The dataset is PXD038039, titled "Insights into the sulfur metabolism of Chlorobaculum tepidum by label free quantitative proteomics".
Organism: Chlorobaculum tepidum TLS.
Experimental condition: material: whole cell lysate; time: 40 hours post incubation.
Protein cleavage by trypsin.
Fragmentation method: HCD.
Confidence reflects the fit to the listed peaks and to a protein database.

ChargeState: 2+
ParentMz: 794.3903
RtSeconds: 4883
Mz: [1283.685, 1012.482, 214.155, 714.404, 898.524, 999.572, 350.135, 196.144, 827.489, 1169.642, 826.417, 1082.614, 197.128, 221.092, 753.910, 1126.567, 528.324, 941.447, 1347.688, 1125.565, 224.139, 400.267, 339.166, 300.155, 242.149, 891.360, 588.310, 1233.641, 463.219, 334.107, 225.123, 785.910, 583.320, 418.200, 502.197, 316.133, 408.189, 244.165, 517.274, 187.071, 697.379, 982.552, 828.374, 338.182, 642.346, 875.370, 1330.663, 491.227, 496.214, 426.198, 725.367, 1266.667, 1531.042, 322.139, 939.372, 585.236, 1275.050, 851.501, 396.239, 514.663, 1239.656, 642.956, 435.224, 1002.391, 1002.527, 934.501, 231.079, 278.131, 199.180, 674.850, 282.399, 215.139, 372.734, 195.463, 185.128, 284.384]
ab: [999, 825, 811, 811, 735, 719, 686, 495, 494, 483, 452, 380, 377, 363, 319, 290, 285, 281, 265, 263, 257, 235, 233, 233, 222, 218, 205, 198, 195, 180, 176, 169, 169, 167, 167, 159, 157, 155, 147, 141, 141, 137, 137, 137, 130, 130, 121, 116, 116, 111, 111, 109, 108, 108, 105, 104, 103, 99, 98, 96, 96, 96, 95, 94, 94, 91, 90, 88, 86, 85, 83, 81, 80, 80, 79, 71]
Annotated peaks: y3 +NER 418.200 | y4 +V 517.274 | y5 +A 588.310 | y6 +H 725.367 | y7 +T 826.417 | y8 +D 941.447 | y9 +A 1012.482 | y10 +I 1125.565 | b2 +YG 221.092 | b3 +E 350.135 | b4 +L 463.219 | a3 322.139 | a4 435.224 | int(GEL) 300.155 | y10 isotope 1126.567
Peptide call: YGELIADTHAVNER
Reliability: 0.99
Modifications: none | Calculated monoisotopic mass: 1586.7689 Da | Mass error: -1.8 ppm | Intensity explained: 25% | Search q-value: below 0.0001 | Stretches of unproven order: Y1-G2, N12-R14
Another precursor seems to contribute: QINSM[Oxidation]TALWQRPK, 2+, precursor 794.92. Ions: b2 242.149 | y2 244.165 | y3 400.267 | y4 528.324 | y5 714.404 | y6 827.489 | y7 898.524 | y8 999.572 | y10 1233.641 | y11 1347.688